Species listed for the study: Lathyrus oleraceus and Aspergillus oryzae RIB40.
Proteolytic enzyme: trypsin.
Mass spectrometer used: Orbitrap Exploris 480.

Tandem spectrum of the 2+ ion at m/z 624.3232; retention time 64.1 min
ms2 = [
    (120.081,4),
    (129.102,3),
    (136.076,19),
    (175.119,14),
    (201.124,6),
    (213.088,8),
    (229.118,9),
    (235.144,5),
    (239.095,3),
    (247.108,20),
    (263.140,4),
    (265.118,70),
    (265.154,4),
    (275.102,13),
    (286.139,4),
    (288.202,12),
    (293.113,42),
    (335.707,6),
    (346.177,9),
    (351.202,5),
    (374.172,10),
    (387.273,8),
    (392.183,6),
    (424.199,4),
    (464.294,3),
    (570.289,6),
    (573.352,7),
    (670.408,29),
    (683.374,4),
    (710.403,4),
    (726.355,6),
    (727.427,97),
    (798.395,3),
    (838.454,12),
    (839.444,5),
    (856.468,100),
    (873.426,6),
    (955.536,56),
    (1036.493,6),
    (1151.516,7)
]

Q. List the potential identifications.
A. EYVEGPWVLR (secure)

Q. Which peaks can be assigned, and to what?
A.
* 856.468 = y7
* 727.427 = y6
* 265.118 = a2
* 955.536 = y8
* 293.113 = b2
* 670.408 = y5
* 136.076 = immonium Y
* 175.119 = y1
* 275.102 = b2-H2O
* 288.202 = y2
* 838.454 = y7-H2O
* 374.172 = b3-H2O
* 229.118 = internal-VE
* 387.273 = y3
* 573.352 = y4
* 201.124 = internal-VE-CO
* 335.707 = y5++
* 392.183 = b3
* 235.144 = internal-YV-CO
* 839.444 = y7-NH3
* 710.403 = y6-NH3
* 263.140 = internal-YV
* 286.139 = internal-VEG
Another precursor seems to contribute: KGDAPTIDTSNYFLFGK (3+), giving y3 351.202, b6 570.289, b7 683.374, b8 798.395